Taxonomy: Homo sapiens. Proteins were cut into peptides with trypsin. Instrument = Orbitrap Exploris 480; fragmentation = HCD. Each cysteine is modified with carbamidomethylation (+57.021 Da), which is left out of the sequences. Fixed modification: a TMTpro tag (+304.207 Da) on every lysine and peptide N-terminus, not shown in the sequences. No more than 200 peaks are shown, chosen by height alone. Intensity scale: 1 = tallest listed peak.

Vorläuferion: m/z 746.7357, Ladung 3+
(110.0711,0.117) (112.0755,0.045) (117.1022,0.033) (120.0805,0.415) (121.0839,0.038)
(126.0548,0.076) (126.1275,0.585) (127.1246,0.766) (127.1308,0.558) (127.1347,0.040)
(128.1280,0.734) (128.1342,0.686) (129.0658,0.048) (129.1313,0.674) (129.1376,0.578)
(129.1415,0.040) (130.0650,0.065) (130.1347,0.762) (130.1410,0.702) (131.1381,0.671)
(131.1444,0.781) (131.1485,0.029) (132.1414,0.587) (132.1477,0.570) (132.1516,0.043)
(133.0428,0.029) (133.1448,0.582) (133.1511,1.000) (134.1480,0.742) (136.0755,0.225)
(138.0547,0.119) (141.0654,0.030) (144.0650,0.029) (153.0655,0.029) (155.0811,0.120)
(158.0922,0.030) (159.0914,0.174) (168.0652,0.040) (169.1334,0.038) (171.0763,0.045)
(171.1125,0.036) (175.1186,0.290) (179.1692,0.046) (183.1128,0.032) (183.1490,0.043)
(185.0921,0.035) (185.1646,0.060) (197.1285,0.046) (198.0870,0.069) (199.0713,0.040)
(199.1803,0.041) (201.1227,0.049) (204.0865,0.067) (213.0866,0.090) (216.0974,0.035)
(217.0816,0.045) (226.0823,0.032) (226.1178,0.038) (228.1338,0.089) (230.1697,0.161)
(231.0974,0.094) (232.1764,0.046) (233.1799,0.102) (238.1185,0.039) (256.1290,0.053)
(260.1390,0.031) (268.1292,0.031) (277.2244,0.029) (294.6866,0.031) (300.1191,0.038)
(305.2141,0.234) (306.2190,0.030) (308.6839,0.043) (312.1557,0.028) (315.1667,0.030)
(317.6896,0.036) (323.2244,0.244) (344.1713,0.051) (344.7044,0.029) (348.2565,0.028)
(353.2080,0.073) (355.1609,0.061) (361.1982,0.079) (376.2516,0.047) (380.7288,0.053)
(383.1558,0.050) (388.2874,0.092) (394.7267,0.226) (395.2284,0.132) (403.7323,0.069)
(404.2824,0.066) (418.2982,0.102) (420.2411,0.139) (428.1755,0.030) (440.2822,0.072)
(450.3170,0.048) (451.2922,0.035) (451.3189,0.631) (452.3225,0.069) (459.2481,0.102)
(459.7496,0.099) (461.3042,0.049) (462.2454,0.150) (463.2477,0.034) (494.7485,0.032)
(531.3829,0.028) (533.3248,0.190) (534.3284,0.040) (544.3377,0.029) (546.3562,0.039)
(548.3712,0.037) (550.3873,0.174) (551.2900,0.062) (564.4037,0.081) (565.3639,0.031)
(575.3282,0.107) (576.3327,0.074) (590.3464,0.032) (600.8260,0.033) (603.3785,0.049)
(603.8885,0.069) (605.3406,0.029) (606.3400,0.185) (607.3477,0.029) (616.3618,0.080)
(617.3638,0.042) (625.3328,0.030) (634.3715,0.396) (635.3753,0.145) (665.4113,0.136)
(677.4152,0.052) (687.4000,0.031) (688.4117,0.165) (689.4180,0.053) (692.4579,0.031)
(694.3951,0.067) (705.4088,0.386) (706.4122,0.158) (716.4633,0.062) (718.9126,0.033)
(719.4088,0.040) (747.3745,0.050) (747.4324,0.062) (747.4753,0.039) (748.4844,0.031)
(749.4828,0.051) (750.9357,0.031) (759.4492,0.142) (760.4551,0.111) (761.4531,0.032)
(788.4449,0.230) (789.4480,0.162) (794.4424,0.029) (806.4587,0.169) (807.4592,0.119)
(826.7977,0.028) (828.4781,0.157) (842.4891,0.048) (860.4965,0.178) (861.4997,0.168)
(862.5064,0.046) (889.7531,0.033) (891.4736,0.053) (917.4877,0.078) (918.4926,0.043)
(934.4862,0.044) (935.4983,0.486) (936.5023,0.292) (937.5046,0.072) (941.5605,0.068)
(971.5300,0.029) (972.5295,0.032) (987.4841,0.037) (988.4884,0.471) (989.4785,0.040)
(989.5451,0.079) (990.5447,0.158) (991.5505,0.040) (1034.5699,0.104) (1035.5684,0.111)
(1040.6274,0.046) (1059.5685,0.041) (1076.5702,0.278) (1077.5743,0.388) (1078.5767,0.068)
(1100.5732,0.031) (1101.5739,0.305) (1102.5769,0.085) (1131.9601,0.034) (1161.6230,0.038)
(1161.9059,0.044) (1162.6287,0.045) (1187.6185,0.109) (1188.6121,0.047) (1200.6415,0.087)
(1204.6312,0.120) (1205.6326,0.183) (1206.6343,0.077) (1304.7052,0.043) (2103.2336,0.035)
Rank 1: DLTATEVQSETALLTWR
Conf.: 99%
Mods: only the fixed ones; Bond coverage: 16 of 16; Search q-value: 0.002; Source protein: Tenascin (TNC, P24821); Protein positions: 1892-1908
Peaks accounted for: 133.15 (reporter) | 131.14 (reporter) | 127.12 (reporter) | 130.13 (reporter) | 134.15 (reporter) | 128.13 (reporter) | 130.14 (reporter) | 128.13 (reporter) | 129.13 (reporter) | 131.14 (reporter) | 132.14 (reporter) | 126.13 (reporter) | 133.14 (reporter) | 129.14 (reporter) | 132.15 (reporter) | 127.13 (reporter) | 935.50 (b(6)) | 634.37 (b(3)) | 705.41 (b(4)) | 936.50 (b(6) M+1) | 175.12 (y(1)) | 1076.57 (y(9)) | 305.21 (tag ion) | 788.44 (b(5)-H2O) | 533.32 (b(2)) | 860.50 (y(7)) | 159.09 (immonium W) | 806.46 (b(5)) | 861.50 (y(7) M+1) | 688.41 (y(5)) | 789.45 (b(5)-H2O M+1) | 706.41 (b(4) M+1) | 462.25 (y(3)) | 635.38 (b(3) M+1) | 759.45 (y(6)) | 420.24 (b(1)) | 1204.63 (y(10)) | 807.46 (b(5) M+1) | 760.46 (y(6) M+1) | 1035.57 (b(7) M+1) | 575.33 (y(4)) | 1034.57 (b(7)) | 616.36 (b(3)-H2O) | 361.20 (y(2)) | 989.55 (y(8)) | 917.49 (b(6)-H2O) | 576.33 (y(4) M+1) | 937.50 (b(6) M+2) | 689.42 (y(5) M+1) | 677.42 (a(4)) | 344.17 (y(2)-NH3) | 842.49 (y(7)-H2O) | 862.51 (y(7) M+2) | 1162.63 (b(8)) | 132.15 (reporter) | 918.49 (b(6)-H2O M+1) | 617.36 (b(3)-H2O M+1) | 129.14 (reporter) | 534.33 (b(2) M+1) | 127.13 (reporter) | 463.25 (y(3) M+1) | 761.45 (y(6) M+2) | 972.53 (y(8)-H2O M+1) | 687.40 (b(4)-H2O) | 315.17 (int(VQS)) | 306.22 (tag ion M+1) | 158.09 (y(1)-NH3) | 131.15 (reporter) | 971.53 (y(8)-H2O)